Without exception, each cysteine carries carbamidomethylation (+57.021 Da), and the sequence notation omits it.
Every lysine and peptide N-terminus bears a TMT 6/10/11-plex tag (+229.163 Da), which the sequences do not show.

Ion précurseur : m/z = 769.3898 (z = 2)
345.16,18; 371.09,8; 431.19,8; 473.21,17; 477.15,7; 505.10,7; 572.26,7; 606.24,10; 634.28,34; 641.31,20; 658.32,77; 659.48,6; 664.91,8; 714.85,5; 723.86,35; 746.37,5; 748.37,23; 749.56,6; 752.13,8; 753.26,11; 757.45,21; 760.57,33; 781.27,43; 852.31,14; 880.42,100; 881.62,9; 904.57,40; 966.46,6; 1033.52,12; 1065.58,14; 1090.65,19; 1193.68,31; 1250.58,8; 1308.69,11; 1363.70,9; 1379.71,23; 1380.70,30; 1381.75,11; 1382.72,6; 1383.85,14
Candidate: DCEFVPICLR (near certain, 99%)
Mods: only the fixed ones
Precursor mass error: +1.2 ppm
Explained intensity: 68%
Bond coverage: 8 of 9
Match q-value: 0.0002
Measured neutral mass: 1536.765 Da
What each peak is: 345.16: b1; 431.19: y3-NH3; 477.15: a2; 505.10: b2; 606.24: a3; 634.28: b3; 641.31: y5-NH3; 658.32: y5; 659.48: y5 13C; 753.26: a4; 757.45: y6; 760.57: prec-H2O²⁺; 781.27: b4; 880.42: b5; 881.62: b5 13C; 904.57: y7; 1033.52: y8; 1090.65: b7; 1193.68: y9; 1250.58: b8; 1363.70: b9

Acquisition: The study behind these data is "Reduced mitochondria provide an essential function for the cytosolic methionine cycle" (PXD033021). This one is from Paratrimastix pyriformis. Sample conditions: material: cells; tmt channels: differential centrifugation subcellular fractions (LOPIT). Digestion of the proteins employed trypsin. Acquisition: CID on Orbitrap Fusion. The fragment scans are low resolution (about ±0.5 m/z).